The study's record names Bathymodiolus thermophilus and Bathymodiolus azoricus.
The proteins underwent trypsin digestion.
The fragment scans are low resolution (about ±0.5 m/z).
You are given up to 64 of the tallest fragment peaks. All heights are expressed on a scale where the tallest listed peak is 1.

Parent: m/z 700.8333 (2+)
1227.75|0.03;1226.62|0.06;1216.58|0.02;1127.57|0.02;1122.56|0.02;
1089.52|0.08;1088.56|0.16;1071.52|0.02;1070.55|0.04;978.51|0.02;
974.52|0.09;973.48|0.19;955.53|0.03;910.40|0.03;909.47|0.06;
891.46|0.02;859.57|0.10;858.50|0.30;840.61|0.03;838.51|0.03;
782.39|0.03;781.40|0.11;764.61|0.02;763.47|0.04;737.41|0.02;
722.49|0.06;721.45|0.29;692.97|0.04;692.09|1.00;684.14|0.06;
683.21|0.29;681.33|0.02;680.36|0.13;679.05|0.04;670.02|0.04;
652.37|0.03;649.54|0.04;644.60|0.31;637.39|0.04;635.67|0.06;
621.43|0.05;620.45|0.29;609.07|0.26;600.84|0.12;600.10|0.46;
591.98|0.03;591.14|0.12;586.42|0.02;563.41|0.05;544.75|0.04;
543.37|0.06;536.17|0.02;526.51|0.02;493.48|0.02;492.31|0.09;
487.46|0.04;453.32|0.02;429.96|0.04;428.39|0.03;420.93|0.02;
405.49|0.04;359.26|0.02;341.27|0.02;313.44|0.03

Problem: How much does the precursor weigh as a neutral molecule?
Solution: The calculation (m/z − 1.00728) × 2 returns 1399.652 Da.

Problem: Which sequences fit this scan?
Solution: LAQDDHTGASMVR
Assignment confidence: 0.99

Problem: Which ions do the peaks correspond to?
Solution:
* 492.31 = y4
* 563.41 = y5 +A
* 620.45 = y6 +G
* 721.45 = y7 +T
* 858.50 = y8 +H
* 429.96 = y8²⁺
* 973.48 = y9 +D
* 487.46 = y9²⁺
* 1088.56 = y10 +D
* 1216.58 = y11 +Q
* 609.07 = y11²⁺
* 644.60 = y12²⁺ +A
* 428.39 = b4
* 543.37 = b5 +D
* 680.36 = b6 +H
* 781.40 = b7 +T
* 838.51 = b8 +G
* 909.47 = b9 +A
* 1127.57 = b11 +SM
* 1226.62 = b12 +V
* 955.53 = y9-H2O
* 1070.55 = y10-H2O
* 600.10 = y11-H2O²⁺
* 763.47 = b7-H2O
* 891.46 = b9-H2O
* 978.51 = b10-H2O
* 652.37 = a6
* 692.09 = precursor-H2O²⁺
* 493.48 = y4+i
* 621.43 = y6+i
* 681.33 = b6+i
* 722.49 = y7+i
* 764.61 = b7-H2O+i
* 782.39 = b7+i
* 859.57 = y8+i
* 910.40 = b9+i
* 974.52 = y9+i
* 1089.52 = y10+i
* 1227.75 = b12+i

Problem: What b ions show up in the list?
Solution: b4, b5, b6, b7, b8, b9, b11 and b12.

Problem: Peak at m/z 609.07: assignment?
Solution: m/z 609.07 is y11²⁺: the last 11 residues (QDDHTGASMVR), charge 2+.